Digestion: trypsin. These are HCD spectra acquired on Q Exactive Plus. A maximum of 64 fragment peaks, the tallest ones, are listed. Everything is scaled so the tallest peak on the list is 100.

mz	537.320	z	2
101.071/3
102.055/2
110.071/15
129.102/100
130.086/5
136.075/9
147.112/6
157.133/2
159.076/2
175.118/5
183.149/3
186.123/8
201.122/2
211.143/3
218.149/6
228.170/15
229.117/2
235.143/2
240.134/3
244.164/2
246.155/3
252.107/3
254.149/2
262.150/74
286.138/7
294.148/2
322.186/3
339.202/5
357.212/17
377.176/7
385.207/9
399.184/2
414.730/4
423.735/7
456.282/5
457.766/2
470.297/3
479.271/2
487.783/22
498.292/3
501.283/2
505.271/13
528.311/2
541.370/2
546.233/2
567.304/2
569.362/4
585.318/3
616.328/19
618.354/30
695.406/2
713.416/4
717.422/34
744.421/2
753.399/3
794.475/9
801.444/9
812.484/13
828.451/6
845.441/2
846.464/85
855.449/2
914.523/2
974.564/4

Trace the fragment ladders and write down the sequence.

A precursor at m/z 537.320 with charge 2+ means a neutral mass of 1072.625 Da.

y ladder, starting at 19.018 for water plus a proton, read from the C-terminus:
y1 175.118: +156.100 = R
y2 262.150: +87.032 = S
y3 377.176: +115.026 = D
y4 505.271: +128.095 = K
y5 618.354: +113.083 = L/I
y6 717.422: +99.068 = V
y7 846.464: +129.042 = E
y8 974.564: +128.100 = K
Mass difference, last y ion to MH+: 99.07 = V

b ladder from the N-terminus, baseline proton = 1.007:
b2 228.170: +227.163 = a mass that would fit K + V
b3 357.212: +129.042 = E
b4 456.282: +99.070 = V
b5 569.362: +113.080 = L/I
b7 812.484: +243.122 = a mass that would fit D + K, or R + S
Subtract the last b ion from the whole peptide (MH+, less water): 243.14 = a mass that would fit D + K, or R + S

The matched peptide reads VKEVLKDSR and has a calculated mass of 1072.624 Da. The steps do not tell L from I, so the letters chosen there are not shown by the ladders.

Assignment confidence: firm
Annotation: 175.118 y1, 262.150 y2, 377.176 y3, 505.271 y4, 618.354 y5, 717.422 y6, 846.464 y7, 423.735 y7^2+, 974.564 y8, 487.783 y8^2+, 228.170 b2, 357.212 b3, 456.282 b4, 569.362 b5, 812.484 b7, 828.451 y7-H2O, 414.730 y7-H2O^2+, 479.271 y8-NH3^2+, 211.143 b2-NH3, 339.202 b3-H2O, 794.475 b7-H2O, 541.370 a5, 528.311 precursor-H2O^2+, 201.122 internal EV-CO, 229.117 internal EV, 470.297 internal KEVL, 102.055 Imm-E